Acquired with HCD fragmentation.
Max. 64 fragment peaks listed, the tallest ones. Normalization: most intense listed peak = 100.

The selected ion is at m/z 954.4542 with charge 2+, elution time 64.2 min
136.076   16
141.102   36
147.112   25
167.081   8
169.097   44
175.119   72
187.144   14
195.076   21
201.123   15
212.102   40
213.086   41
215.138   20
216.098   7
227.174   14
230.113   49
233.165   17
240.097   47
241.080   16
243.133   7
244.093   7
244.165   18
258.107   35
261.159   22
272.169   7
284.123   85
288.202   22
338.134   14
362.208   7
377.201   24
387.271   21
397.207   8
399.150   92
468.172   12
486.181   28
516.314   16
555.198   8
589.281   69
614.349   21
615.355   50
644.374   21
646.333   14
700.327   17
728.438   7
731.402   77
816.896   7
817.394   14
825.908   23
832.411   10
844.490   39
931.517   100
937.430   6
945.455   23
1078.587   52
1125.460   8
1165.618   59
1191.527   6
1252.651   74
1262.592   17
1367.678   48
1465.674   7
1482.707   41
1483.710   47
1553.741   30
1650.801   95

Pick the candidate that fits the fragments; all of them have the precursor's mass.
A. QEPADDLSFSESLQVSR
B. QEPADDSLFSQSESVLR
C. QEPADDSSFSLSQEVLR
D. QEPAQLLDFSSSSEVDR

Answer: C
b and y ions with a match: 8 for A, 11 for B, 17 for C and 6 for D.

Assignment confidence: confident, 99%
Annotation: {"141.102": "int(PA-CO)", "169.097": "int(PA)", "175.119": "y(1)", "201.123": "int(SL)", "216.098": "int(SQ)", "230.113": "a(2)", "240.097": "b(2)-H2O", "241.080": "b(2)-NH3", "258.107": "b(2)", "284.123": "int(PAD)", "288.202": "y(2)", "338.134": "b(3)-NH3", "387.271": "y(3)", "399.150": "int(PADD)", "486.181": "int(PADDS)", "516.314": "y(4)", "644.374": "y(5)", "731.402": "y(6)", "816.896": "y(15)-H2O++", "817.394": "y(15)-NH3++", "825.908": "y(15)++", "844.490": "y(7)", "931.517": "y(8)", "945.455": "parent-H2O++", "1078.587": "y(9)", "1165.618": "y(10)", "1252.651": "y(11)", "1367.678": "y(12)", "1465.674": "y(13)-NH3", "1482.707": "y(13)", "1483.710": "y(13) M+1", "1553.741": "y(14)", "1650.801": "y(15)"}